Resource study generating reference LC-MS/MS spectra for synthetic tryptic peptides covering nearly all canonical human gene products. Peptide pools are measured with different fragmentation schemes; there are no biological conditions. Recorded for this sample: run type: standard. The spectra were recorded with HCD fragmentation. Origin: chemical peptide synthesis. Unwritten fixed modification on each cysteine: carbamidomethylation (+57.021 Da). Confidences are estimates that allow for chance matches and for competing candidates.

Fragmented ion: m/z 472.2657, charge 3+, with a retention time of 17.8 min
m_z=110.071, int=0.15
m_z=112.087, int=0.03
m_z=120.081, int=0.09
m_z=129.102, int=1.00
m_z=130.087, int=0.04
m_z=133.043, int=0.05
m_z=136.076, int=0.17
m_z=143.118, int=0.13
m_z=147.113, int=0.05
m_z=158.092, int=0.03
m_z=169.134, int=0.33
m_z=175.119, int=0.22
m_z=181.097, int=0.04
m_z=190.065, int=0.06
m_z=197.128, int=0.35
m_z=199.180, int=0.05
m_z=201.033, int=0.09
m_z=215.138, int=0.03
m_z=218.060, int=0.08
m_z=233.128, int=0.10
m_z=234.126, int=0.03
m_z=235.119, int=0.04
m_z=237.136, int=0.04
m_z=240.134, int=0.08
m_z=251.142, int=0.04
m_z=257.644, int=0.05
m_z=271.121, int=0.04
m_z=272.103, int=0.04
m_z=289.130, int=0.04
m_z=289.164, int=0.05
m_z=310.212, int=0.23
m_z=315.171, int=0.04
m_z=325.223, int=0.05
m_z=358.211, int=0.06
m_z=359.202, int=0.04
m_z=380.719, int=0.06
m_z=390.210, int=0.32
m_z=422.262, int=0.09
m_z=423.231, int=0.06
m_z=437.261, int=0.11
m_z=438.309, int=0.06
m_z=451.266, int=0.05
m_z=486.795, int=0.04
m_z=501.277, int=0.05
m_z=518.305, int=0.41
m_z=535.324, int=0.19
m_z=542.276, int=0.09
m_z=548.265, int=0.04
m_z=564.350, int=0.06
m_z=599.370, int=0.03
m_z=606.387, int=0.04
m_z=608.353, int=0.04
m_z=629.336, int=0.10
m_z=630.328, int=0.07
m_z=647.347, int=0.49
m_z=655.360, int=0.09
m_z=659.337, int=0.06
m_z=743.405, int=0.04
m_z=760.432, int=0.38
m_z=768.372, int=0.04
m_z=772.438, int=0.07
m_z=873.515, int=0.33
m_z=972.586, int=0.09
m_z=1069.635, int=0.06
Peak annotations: {"112.087": "R-NH3 immonium", "133.043": "C(cam) immonium", "158.092": "y(1)-NH3", "169.134": "int PV-CO", "175.119": "y(1)", "190.065": "a(2)", "197.128": "int PV", "218.060": "b(2)", "251.142": "y(4)-NH3(2+)", "289.164": "y(2)", "310.212": "int PVL", "315.171": "y(5)-H2O(2+)", "325.223": "int KPV", "380.719": "y(6)(2+)", "390.210": "y(3)", "437.261": "y(7)(2+)", "438.309": "int KPVL", "486.795": "y(8)(2+)", "501.277": "y(4)-NH3", "518.305": "y(4)", "535.324": "y(9)(2+)", "542.276": "b(5)", "599.370": "y(10)(2+)", "629.336": "y(5)-H2O", "647.347": "y(5)", "655.360": "b(6)", "743.405": "y(6)-NH3", "760.432": "y(6)", "873.515": "y(7)", "972.586": "y(8)", "1069.635": "y(9)"}
Possible sequences:
* GCKPVLLEKTNR [very strong]
Monoisotopic mass: 1413.7762 Da
Error: -0.7 ppm
Bond coverage: 10 of 11
Observed mass: 1413.775 Da
Order not shown by the fragments: G1-C2